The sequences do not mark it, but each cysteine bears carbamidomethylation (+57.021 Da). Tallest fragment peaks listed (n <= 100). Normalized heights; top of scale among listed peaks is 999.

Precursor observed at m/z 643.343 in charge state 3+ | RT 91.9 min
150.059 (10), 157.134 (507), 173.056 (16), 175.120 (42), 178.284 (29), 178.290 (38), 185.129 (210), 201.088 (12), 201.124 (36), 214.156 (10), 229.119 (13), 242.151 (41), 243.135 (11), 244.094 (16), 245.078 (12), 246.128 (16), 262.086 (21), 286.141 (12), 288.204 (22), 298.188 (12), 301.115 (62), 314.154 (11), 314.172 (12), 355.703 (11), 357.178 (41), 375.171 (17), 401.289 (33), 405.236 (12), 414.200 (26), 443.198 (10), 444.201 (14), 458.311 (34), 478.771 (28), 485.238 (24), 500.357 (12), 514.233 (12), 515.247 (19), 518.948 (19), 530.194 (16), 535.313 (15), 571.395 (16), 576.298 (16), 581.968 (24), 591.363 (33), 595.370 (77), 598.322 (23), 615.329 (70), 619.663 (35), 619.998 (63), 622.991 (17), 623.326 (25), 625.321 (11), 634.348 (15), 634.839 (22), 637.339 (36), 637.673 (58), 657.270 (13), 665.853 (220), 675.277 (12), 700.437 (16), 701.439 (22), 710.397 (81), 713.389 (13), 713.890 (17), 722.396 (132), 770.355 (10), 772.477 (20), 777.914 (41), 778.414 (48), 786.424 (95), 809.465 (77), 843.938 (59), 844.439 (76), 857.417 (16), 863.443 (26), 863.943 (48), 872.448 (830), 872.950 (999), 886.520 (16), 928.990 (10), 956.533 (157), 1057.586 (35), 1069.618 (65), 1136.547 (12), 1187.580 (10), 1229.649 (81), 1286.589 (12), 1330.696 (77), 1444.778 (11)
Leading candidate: unknown
Precursor neutral mass: 1927.007 Da

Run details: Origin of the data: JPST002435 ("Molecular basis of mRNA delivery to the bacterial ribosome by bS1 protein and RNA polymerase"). This sample is of Escherichia coli origin. Conditions of this sample: fraction: peptide SEC fraction 10. Digestion was done with trypsin. Instrument = Orbitrap Fusion Lumos; fragmentation = HCD.